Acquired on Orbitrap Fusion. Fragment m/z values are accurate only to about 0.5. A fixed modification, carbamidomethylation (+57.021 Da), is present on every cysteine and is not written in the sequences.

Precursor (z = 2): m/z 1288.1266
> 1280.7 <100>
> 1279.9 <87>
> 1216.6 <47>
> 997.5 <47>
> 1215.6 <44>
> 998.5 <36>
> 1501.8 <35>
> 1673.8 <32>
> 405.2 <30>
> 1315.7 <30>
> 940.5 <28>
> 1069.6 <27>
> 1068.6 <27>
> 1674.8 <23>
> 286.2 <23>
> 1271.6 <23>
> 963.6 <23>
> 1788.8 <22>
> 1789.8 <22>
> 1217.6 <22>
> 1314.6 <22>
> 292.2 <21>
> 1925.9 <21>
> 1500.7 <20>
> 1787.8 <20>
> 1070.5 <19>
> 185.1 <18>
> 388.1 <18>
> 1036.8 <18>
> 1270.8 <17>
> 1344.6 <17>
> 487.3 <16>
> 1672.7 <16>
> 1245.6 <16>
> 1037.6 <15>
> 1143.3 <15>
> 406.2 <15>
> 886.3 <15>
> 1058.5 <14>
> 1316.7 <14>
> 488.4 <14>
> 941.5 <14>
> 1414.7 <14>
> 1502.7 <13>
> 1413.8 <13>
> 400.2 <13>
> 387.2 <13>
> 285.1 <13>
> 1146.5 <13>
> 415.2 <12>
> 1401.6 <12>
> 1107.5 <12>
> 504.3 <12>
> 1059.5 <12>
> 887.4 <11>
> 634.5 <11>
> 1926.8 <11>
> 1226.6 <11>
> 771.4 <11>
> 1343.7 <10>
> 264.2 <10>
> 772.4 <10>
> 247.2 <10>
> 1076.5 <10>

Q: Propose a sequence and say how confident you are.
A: QYLVFHDGDSVVFAGPAGNSVETR[Label:13C(6)15N(4)], probability 99%

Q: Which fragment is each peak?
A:
- y1, 185.1
- y2, 286.2
- y3, 415.2
- y7, 772.4
- y9, 940.5
- y10, 997.5
- y11, 1068.6
- y12, 1215.6
- y13, 1314.6
- y14, 1413.8
- y15, 1500.7
- y17, 1672.7
- y18, 1787.8
- y20^2, 1036.8
- b2, 292.2
- b3, 405.2
- b4, 504.3
- b3-18, 387.2
- b3-17, 388.1
- b4-17, 487.3
- b5-17, 634.5
- b6-17, 771.4
- b7-17, 886.3
- b9-17, 1058.5
- b12-17, 1343.7
- a2, 264.2
- y9 isotope, 941.5
- y10 isotope, 998.5
- b9-17 isotope, 1059.5
- y14 isotope, 1414.7
- y18 isotope, 1788.8

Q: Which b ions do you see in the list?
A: b2, b3 and b4.

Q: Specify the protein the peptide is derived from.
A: Acylamino-acid-releasing enzyme (APEH, P13798), residues 66 to 89.

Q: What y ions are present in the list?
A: y1, y2, y3, y7, y9, y10, y11, y12, y13, y14, y15, y17, y18 and y20.

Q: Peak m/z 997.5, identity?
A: m/z 997.5 is assigned as y10, that is, the last 10 residues (GPAGNSVETR), charge 1+.